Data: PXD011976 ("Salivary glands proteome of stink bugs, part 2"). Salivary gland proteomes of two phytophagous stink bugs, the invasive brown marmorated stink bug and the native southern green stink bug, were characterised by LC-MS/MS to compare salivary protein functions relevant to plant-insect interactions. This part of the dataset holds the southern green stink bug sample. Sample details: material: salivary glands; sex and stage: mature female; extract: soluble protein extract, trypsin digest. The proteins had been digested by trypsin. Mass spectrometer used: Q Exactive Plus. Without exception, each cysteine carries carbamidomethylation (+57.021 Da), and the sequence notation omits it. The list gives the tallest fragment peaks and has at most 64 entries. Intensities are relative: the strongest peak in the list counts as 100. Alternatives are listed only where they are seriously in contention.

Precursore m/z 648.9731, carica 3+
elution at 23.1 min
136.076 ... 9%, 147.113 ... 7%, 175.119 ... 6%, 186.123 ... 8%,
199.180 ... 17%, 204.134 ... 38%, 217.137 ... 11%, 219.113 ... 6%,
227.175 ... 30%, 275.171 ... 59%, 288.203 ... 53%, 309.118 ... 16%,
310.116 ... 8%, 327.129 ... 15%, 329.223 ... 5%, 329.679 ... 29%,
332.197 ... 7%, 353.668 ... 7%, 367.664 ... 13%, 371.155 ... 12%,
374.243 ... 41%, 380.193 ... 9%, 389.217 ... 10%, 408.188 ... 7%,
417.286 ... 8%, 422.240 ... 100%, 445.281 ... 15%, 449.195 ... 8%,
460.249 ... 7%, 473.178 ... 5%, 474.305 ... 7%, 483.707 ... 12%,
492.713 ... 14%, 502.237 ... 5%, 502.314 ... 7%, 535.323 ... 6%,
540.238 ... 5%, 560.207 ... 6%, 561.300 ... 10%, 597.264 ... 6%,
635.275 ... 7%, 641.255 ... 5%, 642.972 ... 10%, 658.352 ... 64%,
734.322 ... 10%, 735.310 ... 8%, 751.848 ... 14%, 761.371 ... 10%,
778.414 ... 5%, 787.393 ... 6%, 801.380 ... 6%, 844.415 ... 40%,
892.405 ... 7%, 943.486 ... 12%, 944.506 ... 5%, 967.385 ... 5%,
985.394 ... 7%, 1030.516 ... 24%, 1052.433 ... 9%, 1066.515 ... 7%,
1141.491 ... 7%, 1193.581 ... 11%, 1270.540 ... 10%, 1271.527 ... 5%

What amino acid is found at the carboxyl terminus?
Arginine (R)

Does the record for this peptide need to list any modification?
Modified: yes (deamidation on N6).

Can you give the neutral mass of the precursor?
It comes to 1943.897 Da, via (m/z − 1.00728) × 3.

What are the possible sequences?
QGGTVN[Deamidated]GHYSVGEPTGDLR (probable, 90%)

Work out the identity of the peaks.
136.076 Imm-Y, 175.119 y1+, 288.203 y2+, 310.116 internal N[Deamidated]GH, 327.129 b4-NH3+, 329.679 y6++, 367.664 b8-H2O++, 371.155 internal PTGD, 449.195 b9-H2O++, 460.249 y4+, 473.178 internal N[Deamidated]GHY, 492.713 b10-H2O++, 540.238 b6-H2O+, 561.300 y5+, 597.264 b7-H2O+, 635.275 b13-H2O++, 642.972 parent-H2O+++, 658.352 y6+, 734.322 b8-H2O+, 735.310 b8-NH3+, 751.848 y14++, 787.393 y7+, 801.380 y15++, 844.415 y8+, 943.486 y9+, 985.394 b10-NH3+, 1030.516 y10+, 1141.491 b12-NH3+, 1193.581 y11+, 1270.540 b13-NH3+

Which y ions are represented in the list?
y1, y2, y4, y5, y6, y7, y8, y9, y10, y11, y14 and y15.

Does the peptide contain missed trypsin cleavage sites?
No, none.

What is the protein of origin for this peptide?
Uncharacterized protein (NEZAVI_LOCUS1858, A0A9P0E650), residues 47 to 65.